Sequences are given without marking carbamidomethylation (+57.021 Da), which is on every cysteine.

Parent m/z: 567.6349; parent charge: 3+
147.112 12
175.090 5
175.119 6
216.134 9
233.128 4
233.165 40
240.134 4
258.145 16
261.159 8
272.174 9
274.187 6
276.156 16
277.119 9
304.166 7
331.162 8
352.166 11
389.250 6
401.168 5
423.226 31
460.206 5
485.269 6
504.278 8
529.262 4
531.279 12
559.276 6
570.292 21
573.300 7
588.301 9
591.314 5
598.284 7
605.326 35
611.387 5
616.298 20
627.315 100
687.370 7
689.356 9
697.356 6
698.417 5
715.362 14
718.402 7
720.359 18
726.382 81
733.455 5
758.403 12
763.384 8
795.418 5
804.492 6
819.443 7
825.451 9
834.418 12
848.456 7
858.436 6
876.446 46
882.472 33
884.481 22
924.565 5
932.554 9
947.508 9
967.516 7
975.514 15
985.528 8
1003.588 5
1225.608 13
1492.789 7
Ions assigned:
147.112 → y1 +K
276.156 → y2 +E
423.226 → y3 +F
570.292 → y4 +F
627.315 → y5 +G
726.382 → y6 +V
825.451 → y7 +V
882.472 → y8 +G
1225.608 → y11 +DEV
261.159 → b2 +FI
591.314 → b5 +SKD
720.359 → b6 +E
876.446 → b8 +VG
975.514 → b9 +V
258.145 → y2-H2O
573.300 → b5-H2O
352.166 → b6-NH3++
858.436 → b8-H2O
233.165 → a2
848.456 → a8
216.134 → int(SK)
277.119 → int(FE)
304.166 → int(VGF)
331.162 → int(SKD)
401.168 → int(DEVG)
460.206 → int(SKDE)
Best hit: FISKDEVGVVGFFEK
Assignment confidence: firm
Chemical formula: C81H121N17O23; Share of listed intensity explained: 62%; Protein match: Protein disulfide-isomerase (g.28161, A0A1B6EMG6); Residues: 143-157; Precursor neutral mass: 1699.883 Da

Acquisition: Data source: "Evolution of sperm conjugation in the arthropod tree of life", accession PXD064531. Recorded for this sample: organism: Cuerna striata; material: spermatostyles (pooled from several males); extract: SDS-PAGE gel slice, in-gel tryptic digest; fraction: gel slice 2. Proteins were cut into peptides with trypsin. MS instrument: Orbitrap Fusion Lumos.